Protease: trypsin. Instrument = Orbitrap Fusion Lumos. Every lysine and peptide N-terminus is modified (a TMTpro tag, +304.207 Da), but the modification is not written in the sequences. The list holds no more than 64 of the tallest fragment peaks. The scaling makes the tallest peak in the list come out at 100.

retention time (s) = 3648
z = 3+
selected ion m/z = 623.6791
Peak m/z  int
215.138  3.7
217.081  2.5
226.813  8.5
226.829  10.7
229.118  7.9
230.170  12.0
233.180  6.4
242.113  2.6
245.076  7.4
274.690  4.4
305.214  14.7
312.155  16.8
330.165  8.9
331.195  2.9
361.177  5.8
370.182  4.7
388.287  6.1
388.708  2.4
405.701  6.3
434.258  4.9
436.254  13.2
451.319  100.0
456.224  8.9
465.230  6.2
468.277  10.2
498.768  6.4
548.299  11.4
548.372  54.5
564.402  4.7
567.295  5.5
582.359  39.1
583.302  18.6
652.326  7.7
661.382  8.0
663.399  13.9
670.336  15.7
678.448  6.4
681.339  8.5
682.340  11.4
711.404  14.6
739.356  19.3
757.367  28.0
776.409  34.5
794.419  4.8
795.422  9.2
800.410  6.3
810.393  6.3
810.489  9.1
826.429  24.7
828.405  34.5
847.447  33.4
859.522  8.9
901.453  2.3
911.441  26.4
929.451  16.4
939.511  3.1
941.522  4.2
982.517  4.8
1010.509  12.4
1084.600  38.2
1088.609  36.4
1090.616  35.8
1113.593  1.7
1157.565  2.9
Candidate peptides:
1. EGGIDAYPVDPK (prob. 0.99)
Modifications: only the fixed ones
Molecular formula: C72[13C]14H135N15[15N]4O26
Monoisotopic mass: 1868.0177 Da
Bonds covered: 9 of 11
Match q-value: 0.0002
Stretches of unproven order: P8-V9
Peak identities:
274.690 → y2++
305.214 → intact tag
312.155 → internal PVD
434.258 → b1
451.319 → y1
548.299 → b3
548.372 → y2
661.382 → b4
663.399 → y3
776.409 → b5
847.447 → b6
859.522 → y5
982.517 → a7
1010.509 → b7